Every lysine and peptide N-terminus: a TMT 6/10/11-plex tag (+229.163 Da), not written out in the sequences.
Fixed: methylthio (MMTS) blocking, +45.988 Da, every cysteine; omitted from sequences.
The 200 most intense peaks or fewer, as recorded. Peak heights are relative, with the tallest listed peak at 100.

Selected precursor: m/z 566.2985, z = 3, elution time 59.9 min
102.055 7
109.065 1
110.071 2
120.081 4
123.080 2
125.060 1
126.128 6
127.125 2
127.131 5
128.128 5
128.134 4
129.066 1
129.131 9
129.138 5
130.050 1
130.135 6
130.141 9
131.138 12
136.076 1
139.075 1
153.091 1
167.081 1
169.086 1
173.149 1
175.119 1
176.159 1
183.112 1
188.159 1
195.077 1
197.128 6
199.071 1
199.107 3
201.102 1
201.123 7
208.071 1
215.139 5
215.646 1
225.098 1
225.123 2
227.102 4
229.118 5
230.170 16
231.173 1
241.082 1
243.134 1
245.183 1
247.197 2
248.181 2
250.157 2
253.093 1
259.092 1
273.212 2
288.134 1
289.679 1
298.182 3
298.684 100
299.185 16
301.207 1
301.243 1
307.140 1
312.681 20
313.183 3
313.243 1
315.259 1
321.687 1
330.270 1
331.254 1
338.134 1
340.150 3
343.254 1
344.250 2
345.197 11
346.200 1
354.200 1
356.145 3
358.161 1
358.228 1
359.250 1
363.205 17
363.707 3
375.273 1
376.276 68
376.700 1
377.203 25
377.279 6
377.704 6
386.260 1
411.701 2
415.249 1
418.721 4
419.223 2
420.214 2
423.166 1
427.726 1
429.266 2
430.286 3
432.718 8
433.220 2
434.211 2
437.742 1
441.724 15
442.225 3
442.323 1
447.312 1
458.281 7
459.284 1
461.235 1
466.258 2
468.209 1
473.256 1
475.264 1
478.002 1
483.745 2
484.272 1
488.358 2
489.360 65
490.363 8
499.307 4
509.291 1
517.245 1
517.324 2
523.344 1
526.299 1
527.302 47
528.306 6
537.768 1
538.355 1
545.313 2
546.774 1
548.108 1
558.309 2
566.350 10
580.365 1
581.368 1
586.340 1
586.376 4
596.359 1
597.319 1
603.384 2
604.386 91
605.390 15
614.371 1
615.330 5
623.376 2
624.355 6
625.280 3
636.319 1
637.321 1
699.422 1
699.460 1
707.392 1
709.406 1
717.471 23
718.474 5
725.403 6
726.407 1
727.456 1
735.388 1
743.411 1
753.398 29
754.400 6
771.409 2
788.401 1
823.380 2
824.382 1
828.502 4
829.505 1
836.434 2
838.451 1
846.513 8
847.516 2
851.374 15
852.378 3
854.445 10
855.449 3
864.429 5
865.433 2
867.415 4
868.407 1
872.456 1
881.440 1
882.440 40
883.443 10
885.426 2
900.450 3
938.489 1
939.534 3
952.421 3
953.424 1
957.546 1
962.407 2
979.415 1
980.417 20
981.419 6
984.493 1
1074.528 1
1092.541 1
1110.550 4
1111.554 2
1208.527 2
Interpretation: DIS[+79.9663]PEEIDLK
P(correct): 99%
Formula: C66[13C]8H124N13[15N]2O27P | Theoretical neutral mass: 1695.8738 Da | Error: -0.1 ppm | Bonds covered: 8 of 9 | Protein match: Sorbin and SH3 domain-containing protein 1 (Sorbs1, Q62417) | Species: Mus musculus | Measured neutral mass: 1695.874 Da | Order taken from the database: P4-E5
Peak annotations: y1 376.276, y2 489.360, y2 2+ 245.183, y3 604.386, y4 717.471, y5 846.513, b1 345.197, b2 458.281, b3 625.280, b5 851.374, b6 980.417, b8 1208.527, y1-NH3 359.250, y3-H2O 586.376, y4-H2O 699.460, y5-H2O 828.502, y5-NH3 2+ 415.249, y6-H2O 957.546, b3-H3PO4 527.302, b4-H3PO4 624.355, b5-H3PO4 753.398, b6-H3PO4 882.440, b6-H2O 962.407, b8-H3PO4 1110.550, a2 430.286, a5 823.380, a6 952.421, PE-CO internal 199.107, ID-CO internal 201.123, EI-CO internal 215.139, EI-H2O internal 225.123, PE internal 227.102, ID internal 229.118, EE-H2O internal 241.082, EI internal 243.134, EE internal 259.092, PEE-H2O internal 338.134, EID-H2O internal 340.150, PEE internal 356.145, EID internal 358.161, imm E 102.055, tag ion 230.170, reporter ion 126.128, reporter ion 127.125, reporter ion 127.131, reporter ion 128.128, reporter ion 128.134, reporter ion 129.131, reporter ion 129.138, reporter ion 130.135, reporter ion 130.141, reporter ion 131.138, tag ion isotope 231.173, b1 isotope 346.200, y1 isotope 377.279, b2 isotope 459.284, y2 isotope 490.363, b3-H3PO4 isotope 528.306, y3 isotope 605.390, y4 isotope 718.474, b5-H3PO4 isotope 754.400, a5 isotope 824.382, y5-H2O isotope 829.505, y5 isotope 847.516, b5 isotope 852.378, b6-H3PO4 isotope 883.443, a6 isotope 953.424, b6 isotope 981.419, b8-H3PO4 isotope 1111.554

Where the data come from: The sample was obtained from Mus musculus. Experimental condition: strain: C57BL/6J; material: quadriceps muscle; extract: TiO2 phosphopeptide enrichment (acetyl-lysine flow-through); sex: male; mixed groups: young, aged, aged + Corylin, pooled reference. Enzyme: trypsin. Instrument: Orbitrap Fusion Lumos.